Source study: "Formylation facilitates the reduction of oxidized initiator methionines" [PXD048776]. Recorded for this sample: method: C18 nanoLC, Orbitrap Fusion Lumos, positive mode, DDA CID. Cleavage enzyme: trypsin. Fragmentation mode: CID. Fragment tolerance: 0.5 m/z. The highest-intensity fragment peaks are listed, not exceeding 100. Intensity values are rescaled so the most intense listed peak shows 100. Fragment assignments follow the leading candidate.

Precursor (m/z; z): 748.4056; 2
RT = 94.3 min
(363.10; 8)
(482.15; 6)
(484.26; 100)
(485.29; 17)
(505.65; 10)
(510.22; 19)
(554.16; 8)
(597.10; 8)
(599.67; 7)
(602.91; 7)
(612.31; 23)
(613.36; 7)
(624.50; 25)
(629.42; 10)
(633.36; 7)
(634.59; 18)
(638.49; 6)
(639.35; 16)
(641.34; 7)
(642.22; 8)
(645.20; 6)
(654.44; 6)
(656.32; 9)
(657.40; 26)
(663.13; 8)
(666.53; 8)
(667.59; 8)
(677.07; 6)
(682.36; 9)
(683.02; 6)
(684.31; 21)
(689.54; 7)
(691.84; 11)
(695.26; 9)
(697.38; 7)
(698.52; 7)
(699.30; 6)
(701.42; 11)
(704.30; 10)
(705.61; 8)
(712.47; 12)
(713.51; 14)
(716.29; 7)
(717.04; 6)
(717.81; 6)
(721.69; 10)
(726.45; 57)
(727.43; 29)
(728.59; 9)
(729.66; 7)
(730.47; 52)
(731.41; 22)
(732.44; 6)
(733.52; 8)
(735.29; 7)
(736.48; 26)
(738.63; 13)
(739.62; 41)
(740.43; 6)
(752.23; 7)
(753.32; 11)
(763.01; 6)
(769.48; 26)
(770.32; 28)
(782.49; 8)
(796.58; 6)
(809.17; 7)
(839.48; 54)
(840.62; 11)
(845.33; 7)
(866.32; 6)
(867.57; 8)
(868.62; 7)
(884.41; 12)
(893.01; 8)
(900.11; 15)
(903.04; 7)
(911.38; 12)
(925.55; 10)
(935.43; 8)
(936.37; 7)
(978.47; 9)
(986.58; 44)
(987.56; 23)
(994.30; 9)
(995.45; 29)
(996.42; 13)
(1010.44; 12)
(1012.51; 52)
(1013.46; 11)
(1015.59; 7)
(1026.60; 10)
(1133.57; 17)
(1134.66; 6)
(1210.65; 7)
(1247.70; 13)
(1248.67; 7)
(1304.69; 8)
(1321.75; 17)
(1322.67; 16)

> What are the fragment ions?
484.26 y4
612.31 y5 +Q
726.45 y6 +N
839.48 y7 +I
986.58 y8 +F
1133.57 y9 +F
1247.70 y10 +N
624.50 y10^2
363.10 b3 +TFN
510.22 b4 +F
657.40 b5 +F
770.32 b6 +I
884.41 b7 +N
1012.51 b8 +Q
1321.75 b11 +PLV
639.35 b5-H2O
753.32 b6-NH3
866.32 b7-H2O
995.45 b8-NH3
1304.69 b11-NH3
482.15 a4
739.62 p-H2O^2
485.29 y4+i
613.36 y5+i
727.43 y6+i
840.62 y7+i
987.56 y8+i
996.42 b8-NH3+i
1013.46 b8+i
1134.66 y9+i
1248.67 y10+i
1322.67 b11+i

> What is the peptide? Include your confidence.
1) TFNFFINQPLVR, 0.99

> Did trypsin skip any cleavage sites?
No.

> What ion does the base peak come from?
The m/z 484.26 peak is y4, meaning the last 4 residues (PLVR), charge 1+.

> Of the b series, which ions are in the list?
b3, b4, b5, b6, b7, b8 and b11.

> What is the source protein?
D-2-hydroxyglutarate dehydrogenase (ydiJ, P77748), residues 729 to 740.